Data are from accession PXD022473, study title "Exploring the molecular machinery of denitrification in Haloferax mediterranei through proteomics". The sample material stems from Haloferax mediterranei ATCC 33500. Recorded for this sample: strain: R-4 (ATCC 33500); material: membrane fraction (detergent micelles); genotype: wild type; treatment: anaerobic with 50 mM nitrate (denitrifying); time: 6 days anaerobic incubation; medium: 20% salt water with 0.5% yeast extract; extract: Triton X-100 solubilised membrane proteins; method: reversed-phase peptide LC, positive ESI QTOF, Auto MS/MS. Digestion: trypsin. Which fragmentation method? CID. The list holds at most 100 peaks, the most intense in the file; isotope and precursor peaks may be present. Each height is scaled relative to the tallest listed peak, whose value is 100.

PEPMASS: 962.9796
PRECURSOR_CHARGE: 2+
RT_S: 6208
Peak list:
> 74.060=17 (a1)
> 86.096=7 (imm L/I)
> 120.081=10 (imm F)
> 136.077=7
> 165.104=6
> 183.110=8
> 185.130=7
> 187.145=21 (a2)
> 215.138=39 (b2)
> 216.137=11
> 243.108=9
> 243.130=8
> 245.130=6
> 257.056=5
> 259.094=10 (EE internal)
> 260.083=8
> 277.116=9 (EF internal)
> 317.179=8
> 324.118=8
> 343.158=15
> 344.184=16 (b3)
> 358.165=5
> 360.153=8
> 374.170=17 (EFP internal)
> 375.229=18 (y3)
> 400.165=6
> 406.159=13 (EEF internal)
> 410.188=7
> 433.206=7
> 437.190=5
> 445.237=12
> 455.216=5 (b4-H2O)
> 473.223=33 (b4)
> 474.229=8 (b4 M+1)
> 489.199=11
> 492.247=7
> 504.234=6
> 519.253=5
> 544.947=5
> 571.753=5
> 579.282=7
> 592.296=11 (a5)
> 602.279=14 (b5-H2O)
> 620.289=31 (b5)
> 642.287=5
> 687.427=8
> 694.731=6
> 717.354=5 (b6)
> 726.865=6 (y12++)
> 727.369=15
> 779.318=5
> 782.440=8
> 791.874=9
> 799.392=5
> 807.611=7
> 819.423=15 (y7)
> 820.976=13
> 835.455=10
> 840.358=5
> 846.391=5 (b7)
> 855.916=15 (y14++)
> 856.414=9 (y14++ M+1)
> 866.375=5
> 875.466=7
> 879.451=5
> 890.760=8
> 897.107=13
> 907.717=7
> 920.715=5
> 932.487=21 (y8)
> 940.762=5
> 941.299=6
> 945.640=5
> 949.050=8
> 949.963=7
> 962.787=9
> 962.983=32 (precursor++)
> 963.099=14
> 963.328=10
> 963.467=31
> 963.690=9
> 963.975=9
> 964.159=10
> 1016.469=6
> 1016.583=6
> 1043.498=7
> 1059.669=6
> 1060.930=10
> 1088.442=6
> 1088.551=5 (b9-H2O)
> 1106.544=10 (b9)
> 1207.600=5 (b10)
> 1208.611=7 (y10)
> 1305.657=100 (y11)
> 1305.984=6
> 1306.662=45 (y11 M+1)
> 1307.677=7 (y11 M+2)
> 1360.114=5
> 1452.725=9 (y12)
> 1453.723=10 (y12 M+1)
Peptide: TLEEFPEFLTIDDSLR
Conf.: 99%
Error: -1.0 ppm | Intensity explained: 53% | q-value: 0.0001 | Protein match: Uncharacterized protein (HFX_1816, I3R5K9) | Protein positions: 130-145 | Measured neutral mass: 1923.945 Da | Order taken from the database: T1-L2, I11-D13, S14-R16